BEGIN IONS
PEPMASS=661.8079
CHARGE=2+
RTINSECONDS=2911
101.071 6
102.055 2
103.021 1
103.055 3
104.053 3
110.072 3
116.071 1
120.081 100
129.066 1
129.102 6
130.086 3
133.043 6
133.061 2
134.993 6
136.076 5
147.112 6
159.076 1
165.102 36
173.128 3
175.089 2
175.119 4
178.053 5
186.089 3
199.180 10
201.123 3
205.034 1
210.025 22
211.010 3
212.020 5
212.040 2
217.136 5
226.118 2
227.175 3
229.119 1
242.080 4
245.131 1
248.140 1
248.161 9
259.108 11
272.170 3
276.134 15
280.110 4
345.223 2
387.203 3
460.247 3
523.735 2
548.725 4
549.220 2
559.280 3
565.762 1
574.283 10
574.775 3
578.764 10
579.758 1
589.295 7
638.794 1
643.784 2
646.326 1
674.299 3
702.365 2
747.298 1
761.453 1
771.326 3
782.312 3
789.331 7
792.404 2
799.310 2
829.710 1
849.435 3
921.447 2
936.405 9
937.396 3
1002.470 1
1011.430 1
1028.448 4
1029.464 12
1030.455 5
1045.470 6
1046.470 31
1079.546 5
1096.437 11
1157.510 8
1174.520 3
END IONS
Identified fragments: [(175.119, "y1 +R"), (272.170, "y2 +P"), (559.280, "y5 +EGT"), (674.299, "y6 +D"), (789.331, "y7 +D"), (936.405, "y8 +F"), (1096.437, "y9 +C(cam)"), (548.725, "y9^2"), (227.175, "b2 +LL"), (387.203, "b3 +C(cam)"), (771.326, "y7-H2O"), (199.180, "a2"), (102.055, "immonium E"), (120.081, "immonium F"), (133.043, "immonium C(cam)")]
First choice: LLC(cam)FDDEGTPR (confidence 0.99)
PTMs: carbamidomethylation on C3; Molecular formula: C56H87N15O20S; Precursor error: +3.0 ppm; Matched intensity: 34%; Protein match: Zinc finger protein 425 (ZNF425, Q6IV72); Location: 98-108; Protein's organism: Homo sapiens; Neutral mass: 1321.601 Da; Residues the ladder does not order: E7-T9

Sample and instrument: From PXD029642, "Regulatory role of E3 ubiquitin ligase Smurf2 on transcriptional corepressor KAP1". The sample was sourced from Homo sapiens. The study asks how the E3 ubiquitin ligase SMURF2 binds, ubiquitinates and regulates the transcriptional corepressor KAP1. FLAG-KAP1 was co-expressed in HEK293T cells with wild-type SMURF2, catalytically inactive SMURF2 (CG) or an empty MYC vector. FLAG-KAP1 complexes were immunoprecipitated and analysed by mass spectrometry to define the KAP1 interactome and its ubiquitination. Recorded for this sample: strain: HEK293T; material: cells; genotype: FLAG-KAP1 overexpression. Digested with trypsin. Instrument used: Q Exactive. Fragmentation used: HCD.